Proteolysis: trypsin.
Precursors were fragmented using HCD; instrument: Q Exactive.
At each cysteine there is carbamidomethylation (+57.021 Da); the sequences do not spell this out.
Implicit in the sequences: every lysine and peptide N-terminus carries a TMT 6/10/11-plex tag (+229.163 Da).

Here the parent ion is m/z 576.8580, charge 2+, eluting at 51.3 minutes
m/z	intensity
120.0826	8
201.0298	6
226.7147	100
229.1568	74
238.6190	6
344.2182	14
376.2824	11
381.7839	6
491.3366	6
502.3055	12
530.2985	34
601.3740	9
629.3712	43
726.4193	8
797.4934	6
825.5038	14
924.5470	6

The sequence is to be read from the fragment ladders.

The precursor at m/z 576.8580, charge 2+, has a neutral mass of 1151.701 Da.

We read the b series from the N-terminus, starting from a proton (1.007):
b1 344.2182: +343.2109 = N with the terminal +229.16
b2 530.2985: +186.0803 = W
b3 629.3712: +99.0727 = V
b4 726.4193: +97.0481 = P
b5 825.5038: +99.0845 = V
From: last b ion; to: whole peptide (MH+ - H2O); difference: 309.19 = a gap of unknown composition

Combined: NWVPV[309.19]. These steps give only the mass of each gap.

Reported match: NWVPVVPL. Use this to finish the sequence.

- VPL: calculated 309.205, observed 309.19
Peptide mass: 1151.691 Da (calculated).

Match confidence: near certain
Interpreted peaks:
229.1568,y2+
344.2182,b1+
502.3055,a2+
530.2985,b2+
601.3740,a3+
629.3712,b3+
726.4193,b4+
797.4934,a5+
825.5038,b5+
924.5470,b6+